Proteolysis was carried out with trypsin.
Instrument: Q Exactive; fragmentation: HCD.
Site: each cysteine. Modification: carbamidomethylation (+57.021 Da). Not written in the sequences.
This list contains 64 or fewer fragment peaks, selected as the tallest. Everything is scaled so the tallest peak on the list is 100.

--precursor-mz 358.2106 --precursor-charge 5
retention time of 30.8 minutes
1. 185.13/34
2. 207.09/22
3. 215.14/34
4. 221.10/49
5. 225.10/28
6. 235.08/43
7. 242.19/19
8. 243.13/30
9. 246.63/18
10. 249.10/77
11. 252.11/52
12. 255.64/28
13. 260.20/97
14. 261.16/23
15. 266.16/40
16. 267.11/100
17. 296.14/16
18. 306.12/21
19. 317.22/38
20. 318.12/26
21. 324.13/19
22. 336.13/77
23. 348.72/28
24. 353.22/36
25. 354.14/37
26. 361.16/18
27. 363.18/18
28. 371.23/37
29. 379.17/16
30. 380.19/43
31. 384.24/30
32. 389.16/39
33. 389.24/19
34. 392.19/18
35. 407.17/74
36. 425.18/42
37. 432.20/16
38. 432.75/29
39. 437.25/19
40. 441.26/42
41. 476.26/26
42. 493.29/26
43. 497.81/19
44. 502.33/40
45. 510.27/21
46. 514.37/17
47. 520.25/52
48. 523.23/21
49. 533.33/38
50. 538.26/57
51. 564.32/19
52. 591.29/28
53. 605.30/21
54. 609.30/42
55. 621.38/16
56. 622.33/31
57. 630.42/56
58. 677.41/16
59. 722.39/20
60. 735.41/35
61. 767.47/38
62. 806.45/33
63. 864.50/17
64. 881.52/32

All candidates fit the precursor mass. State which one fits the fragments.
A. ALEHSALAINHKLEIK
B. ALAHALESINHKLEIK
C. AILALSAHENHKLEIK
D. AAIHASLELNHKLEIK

Option A.

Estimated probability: 0.99
Fragment annotation:
260.20 y2
336.13 EHS-18 internal
538.26 b5
630.42 y5
520.25 b5-18
380.19 LEH internal
425.18 EHSA internal
441.26 y7^2
609.30 b6
502.33 y4
767.47 y6
533.33 y9^2
371.23 y3-18
354.14 EHS internal
185.13 b2
881.52 y7
384.24 y6^2
432.75 y7-17^2
591.29 b6-18
493.29 INHK internal
510.27 a5
722.39 b7
242.19 y2-18
389.24 y3
497.81 y8^2
864.50 y7-17
296.14 HSA internal